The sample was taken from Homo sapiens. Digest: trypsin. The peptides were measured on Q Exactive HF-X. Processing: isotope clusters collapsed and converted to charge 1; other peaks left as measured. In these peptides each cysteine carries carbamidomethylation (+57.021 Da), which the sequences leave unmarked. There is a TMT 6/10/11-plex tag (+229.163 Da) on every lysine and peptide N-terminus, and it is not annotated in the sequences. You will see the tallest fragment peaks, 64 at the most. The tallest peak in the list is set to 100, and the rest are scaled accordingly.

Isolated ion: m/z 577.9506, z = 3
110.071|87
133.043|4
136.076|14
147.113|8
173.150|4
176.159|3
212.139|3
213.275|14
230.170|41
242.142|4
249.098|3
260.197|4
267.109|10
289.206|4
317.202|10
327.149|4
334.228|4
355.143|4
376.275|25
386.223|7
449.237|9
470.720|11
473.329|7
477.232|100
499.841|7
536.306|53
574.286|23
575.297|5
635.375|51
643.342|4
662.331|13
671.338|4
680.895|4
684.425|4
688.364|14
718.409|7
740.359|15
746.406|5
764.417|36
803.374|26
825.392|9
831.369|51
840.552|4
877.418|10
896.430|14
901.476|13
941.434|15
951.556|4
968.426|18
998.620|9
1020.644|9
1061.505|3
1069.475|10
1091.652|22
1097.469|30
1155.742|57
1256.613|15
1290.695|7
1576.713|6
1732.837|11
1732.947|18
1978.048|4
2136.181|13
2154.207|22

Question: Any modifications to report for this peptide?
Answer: No modification to report.

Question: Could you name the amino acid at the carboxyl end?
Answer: Lysine (K)

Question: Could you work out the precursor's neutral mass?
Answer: 1730.830 Da = 3 × (m/z − 1.00728).

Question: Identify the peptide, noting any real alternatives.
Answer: SCPPCHEVCK
Match probability: 99%

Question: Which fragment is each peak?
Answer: 110.071 imm(H), 133.043 imm(C(cam)), 230.170 intact tag, 249.098 internal HE-H2O, 267.109 internal HE, 289.206 a1, 317.202 b1, 355.143 internal CPP, 376.275 y1, 449.237 a2, 477.232 b2, 536.306 y2, 574.286 b3, 635.375 y3, 643.342 a4, 671.338 b4, 746.406 y4-H2O, 764.417 y4, 803.374 a5, 831.369 b5, 901.476 y5, 968.426 b6, 1061.505 y6, 1069.475 a7, 1097.469 b7